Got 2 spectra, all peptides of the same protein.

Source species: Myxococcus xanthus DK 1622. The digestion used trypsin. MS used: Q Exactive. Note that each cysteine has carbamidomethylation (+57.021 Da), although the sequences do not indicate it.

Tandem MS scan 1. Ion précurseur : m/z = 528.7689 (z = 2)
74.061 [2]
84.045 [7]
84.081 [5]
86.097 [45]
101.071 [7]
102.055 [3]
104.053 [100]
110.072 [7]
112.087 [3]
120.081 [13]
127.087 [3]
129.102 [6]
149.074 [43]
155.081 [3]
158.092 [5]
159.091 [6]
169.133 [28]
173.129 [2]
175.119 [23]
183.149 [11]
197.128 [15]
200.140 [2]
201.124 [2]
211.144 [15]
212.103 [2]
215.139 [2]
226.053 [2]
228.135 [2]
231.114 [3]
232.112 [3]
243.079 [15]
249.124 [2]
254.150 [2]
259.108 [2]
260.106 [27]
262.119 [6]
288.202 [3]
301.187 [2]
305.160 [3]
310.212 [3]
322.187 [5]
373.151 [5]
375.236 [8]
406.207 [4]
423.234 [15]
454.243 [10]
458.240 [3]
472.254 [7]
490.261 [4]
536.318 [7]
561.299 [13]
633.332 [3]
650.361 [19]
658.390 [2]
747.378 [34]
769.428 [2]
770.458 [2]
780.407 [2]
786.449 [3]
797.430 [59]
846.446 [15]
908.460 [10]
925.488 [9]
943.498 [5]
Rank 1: MQFNITFR (very high, 99%)
What each peak is: 74.061: T immonium, 84.045: Q-NH3 immonium, 86.097: L/I immonium, 101.071: Q immonium, 104.053: M immonium, 112.087: R-NH3 immonium, 120.081: F immonium, 158.092: y1-NH3+, 175.119: y1+, 197.128: int. IT-H2O, 200.140: int. NI-CO, 215.139: int. IT, 228.135: int. NI, 231.114: int. TF-H2O, 232.112: a2+, 243.079: b2-NH3+, 249.124: int. TF, 260.106: b2+, 262.119: int. FN, 305.160: y2-NH3+, 322.187: y2+, 406.207: y3-NH3+, 423.234: y3+, 454.243: y7-H2O++, 536.318: y4+, 633.332: y5-NH3+, 650.361: y5+, 780.407: y6-NH3+, 797.430: y6+, 908.460: y7-NH3+, 925.488: y7+

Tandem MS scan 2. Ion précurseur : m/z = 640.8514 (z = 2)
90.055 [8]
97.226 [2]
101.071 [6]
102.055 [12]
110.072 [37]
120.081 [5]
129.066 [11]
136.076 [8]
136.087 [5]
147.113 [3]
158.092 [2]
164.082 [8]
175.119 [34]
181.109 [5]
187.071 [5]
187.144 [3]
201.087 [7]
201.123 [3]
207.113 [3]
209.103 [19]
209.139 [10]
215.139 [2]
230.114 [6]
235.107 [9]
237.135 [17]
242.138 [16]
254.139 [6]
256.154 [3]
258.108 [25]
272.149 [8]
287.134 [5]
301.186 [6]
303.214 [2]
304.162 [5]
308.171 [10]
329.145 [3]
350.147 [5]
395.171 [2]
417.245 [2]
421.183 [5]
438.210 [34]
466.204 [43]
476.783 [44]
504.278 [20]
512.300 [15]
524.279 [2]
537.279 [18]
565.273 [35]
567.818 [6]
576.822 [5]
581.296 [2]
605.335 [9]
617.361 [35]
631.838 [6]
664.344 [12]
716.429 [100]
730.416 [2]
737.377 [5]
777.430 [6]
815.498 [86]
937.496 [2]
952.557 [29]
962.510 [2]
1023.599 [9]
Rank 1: AGEAHVVLSLER (very high, 99%)
What each peak is: 101.071: a2+, 102.055: E immonium, 110.072: H immonium, 129.066: b2+, 158.092: y1-NH3+, 175.119: y1+, 181.109: int. AH-CO, 187.071: int. GE, 201.087: int. EA, 201.123: int. LS, 209.103: int. AH, 209.139: int. HV-CO, 230.114: a3+, 237.135: int. HV, 258.108: b3+, 287.134: y2-NH3+, 304.162: y2+, 308.171: int. AHV, 329.145: b4+, 417.245: y3+, 438.210: a5+, 466.204: b5+, 476.783: y8++, 504.278: y4+, 512.300: y9++, 537.279: a6+, 565.273: b6+, 567.818: y10-H2O++, 576.822: y10++, 605.335: y11++, 617.361: y5+, 664.344: b7+, 716.429: y6+, 777.430: b8+, 815.498: y7+, 952.557: y8+, 1023.599: y9+

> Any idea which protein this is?
Ribosome hibernation promoting factor (yfiA, Q1DDE8).

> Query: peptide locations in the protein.
MQFNITFR (1-8), AGEAHVVLSLER (34-45).

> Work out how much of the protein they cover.
covered=20; length=221 residues; coverage=9%